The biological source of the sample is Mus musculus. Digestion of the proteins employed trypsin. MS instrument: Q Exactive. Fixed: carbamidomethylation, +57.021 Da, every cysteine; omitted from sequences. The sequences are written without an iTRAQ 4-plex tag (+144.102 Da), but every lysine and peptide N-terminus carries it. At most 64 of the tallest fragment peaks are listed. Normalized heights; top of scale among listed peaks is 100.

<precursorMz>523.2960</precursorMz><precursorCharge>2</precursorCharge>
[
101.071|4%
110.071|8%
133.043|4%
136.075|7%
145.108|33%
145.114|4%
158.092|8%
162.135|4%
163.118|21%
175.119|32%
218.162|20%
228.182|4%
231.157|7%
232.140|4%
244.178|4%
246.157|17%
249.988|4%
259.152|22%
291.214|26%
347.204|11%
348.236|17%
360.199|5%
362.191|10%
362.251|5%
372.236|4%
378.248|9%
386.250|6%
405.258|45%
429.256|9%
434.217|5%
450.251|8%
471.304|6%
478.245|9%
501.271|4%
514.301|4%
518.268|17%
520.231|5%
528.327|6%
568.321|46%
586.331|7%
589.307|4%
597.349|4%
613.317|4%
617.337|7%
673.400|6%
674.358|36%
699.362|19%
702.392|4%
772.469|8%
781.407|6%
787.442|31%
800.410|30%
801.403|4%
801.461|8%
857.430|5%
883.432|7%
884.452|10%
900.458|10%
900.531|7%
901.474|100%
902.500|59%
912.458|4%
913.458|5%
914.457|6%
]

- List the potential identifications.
  1. NLGVSAQGR, probability 99%

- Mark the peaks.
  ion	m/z
imm Q	101.071
tag ion	145.108
y1-NH3	158.092
y1	175.119
a1	231.157
y2	232.140
b1	259.152
y3	360.199
b2	372.236
b3	429.256
y5	518.268
b4	528.327
b5-H2O	597.349
y6	617.337
y7	674.358
y8	787.442

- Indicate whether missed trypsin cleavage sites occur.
  The peptide contains none.

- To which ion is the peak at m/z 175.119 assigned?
  At m/z 175.119: y1, corresponding to the last residue (R), charge 1+.